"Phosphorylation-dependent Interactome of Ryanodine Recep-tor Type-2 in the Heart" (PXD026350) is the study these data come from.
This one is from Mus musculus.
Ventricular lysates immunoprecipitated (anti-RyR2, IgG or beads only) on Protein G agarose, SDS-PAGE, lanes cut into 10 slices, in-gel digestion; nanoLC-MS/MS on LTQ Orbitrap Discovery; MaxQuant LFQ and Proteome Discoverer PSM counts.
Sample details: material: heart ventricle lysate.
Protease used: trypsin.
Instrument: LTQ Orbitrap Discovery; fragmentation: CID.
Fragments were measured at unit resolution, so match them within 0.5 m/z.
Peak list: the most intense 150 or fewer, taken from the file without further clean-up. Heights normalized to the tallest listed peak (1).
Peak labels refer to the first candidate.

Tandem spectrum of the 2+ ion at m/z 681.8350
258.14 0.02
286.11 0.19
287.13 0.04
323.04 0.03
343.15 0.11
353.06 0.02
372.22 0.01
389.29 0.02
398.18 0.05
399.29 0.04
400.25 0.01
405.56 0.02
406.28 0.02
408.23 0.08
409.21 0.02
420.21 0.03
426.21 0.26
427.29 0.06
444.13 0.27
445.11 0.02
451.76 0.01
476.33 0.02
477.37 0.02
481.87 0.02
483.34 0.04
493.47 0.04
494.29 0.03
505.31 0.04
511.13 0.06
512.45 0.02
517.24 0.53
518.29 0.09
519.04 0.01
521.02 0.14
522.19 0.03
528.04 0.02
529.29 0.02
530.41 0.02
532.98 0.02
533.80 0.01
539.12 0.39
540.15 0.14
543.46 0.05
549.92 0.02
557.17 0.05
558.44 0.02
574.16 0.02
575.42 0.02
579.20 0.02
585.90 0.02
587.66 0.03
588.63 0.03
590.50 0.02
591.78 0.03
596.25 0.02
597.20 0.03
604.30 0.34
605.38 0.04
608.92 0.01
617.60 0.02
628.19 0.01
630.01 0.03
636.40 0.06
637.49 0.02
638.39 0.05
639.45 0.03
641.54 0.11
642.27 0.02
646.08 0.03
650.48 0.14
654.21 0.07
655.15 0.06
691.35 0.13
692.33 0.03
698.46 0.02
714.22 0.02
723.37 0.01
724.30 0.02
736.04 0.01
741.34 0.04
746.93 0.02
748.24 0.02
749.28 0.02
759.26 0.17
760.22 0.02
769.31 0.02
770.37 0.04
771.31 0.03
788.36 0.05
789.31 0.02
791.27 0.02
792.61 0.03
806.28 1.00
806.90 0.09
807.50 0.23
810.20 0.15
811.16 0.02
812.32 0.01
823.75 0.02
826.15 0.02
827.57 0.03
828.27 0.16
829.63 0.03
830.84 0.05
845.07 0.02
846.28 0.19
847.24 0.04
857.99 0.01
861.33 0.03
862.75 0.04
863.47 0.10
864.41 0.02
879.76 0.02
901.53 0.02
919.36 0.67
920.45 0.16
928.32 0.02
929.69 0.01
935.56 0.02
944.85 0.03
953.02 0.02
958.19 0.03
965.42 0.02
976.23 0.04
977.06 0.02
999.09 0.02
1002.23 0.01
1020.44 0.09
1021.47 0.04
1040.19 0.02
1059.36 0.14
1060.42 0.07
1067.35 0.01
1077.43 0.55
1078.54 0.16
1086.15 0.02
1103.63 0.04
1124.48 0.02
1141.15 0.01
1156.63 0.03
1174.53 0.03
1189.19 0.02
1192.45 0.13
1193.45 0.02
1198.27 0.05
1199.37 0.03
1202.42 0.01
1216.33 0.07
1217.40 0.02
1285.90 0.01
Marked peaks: 420.21 [y3], 517.24 [y4], 604.30 [y5], 691.35 [y6], 806.28 [y7], 919.36 [y8], 1020.44 [y9], 1077.43 [y10], 1192.45 [y11], 286.11 [b2], 343.15 [b3], 444.13 [b4], 557.17 [b5], 759.26 [b7], 846.28 [b8], 788.36 [y7-H2O], 1059.36 [y10-H2O], 1174.53 [y11-H2O], 426.21 [b4-H2O], 654.21 [b6-H2O], 741.34 [b7-H2O], 828.27 [b8-H2O], 258.14 [a2], 539.12 [y10 2+ or b5-H2O], 427.29 [b4-H2O isotope], 445.11 [b4 isotope], 518.29 [y4 isotope], 605.38 [y5 isotope], 692.33 [y6 isotope], 760.22 [b7 isotope], 847.24 [b8 isotope], 920.45 [y8 isotope], 1021.47 [y9 isotope], 1078.54 [y10 isotope], 1193.45 [y11 isotope]
Putative peptide: [Carbamidomethyl]-IDGTIDSSPC[Carbamidomethyl]LK
Posterior probability: 75%
Alternatives: something unlisted, probability 25%
Neutral mass: 1361.655 Da